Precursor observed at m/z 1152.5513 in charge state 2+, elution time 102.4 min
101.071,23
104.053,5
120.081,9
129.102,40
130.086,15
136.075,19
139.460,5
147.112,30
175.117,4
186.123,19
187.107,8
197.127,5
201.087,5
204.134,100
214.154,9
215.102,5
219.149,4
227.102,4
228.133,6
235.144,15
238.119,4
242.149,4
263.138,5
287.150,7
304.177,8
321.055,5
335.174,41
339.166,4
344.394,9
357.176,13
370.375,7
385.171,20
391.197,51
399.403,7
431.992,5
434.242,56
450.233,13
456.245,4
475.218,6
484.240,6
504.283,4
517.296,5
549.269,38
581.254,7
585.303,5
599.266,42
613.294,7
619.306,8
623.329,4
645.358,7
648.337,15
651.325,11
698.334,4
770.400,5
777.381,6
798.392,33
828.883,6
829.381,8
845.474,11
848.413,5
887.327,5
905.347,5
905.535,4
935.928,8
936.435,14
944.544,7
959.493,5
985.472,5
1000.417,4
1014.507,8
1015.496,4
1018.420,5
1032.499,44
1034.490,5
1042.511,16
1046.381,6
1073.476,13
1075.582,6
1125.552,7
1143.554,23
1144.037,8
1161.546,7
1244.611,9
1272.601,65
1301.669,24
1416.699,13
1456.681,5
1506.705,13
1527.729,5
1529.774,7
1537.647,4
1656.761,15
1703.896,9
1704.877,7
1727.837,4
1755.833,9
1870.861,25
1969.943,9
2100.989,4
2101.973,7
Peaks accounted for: 204.134 (y2), 1272.601 (b10), 434.242 (y4), 1032.499 (y10), 599.266 (int PSAEVD), 335.174 (y3), 129.102 (y1-H2O), 549.269 (y5), 798.392 (b6), 147.112 (y1), 1870.861 (b16), 1143.554 (b9), 385.171 (int EPSA), 186.123 (y2-H2O), 136.075 (imm Y), 1042.511 (b8), 130.086 (y1-NH3), 1656.761 (b14), 648.337 (y6), 936.435 (b16^2+ M+1), 1506.705 (y14), 651.325 (b5), 1969.943 (b17), 120.081 (imm F), 1755.833 (b15), 1244.611 (a10), 935.928 (b16^2+), 304.177 (b2), 1014.507 (y10-H2O), 187.107 (y2-NH3), 829.381 (b14^2+ M+1), 1144.037 (parent-NH3^2+), 287.150 (b2-NH3), 1161.546 (y11), 1125.552 (b9-H2O), 777.381 (y7), 484.240 (int PSAEV), 828.883 (b14^2+), 475.218 (int PFTE), 848.413 (y8), 1527.729 (b13), 985.472 (b17^2+), 1456.681 (b12), 770.400 (a6), 104.053 (imm M), 201.087 (int AE), 215.102 (int VD), 1727.837 (a15), 623.329 (a5), 2100.989 (b18), 227.102 (int EP)
Assignment: FRPSYFPFTEPSAEVDVMGK
Confidence in the match: confident, 99%
Formula: C107H154N24O31S; Calculated monoisotopic mass: 2303.0933 Da; Error: -2.3 ppm; Matched intensity: 69%; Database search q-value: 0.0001; Residues whose order the peaks leave open: F1-R2, P3-Y5, P7-F8, P11-S12

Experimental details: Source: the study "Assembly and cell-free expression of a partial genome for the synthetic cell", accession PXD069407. A multicistronic plasmid carrying several genes relevant to a synthetic cell, forming a partial minimal genome, was expressed in the recombinant PURE cell-free system. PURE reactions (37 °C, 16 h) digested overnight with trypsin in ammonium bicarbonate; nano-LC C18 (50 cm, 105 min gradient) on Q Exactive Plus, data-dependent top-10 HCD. Sample details: material: cell-free expression reaction (PURE system); time: 16 h at 37 °C; extract: tryptic digest. Digestion enzyme: trypsin.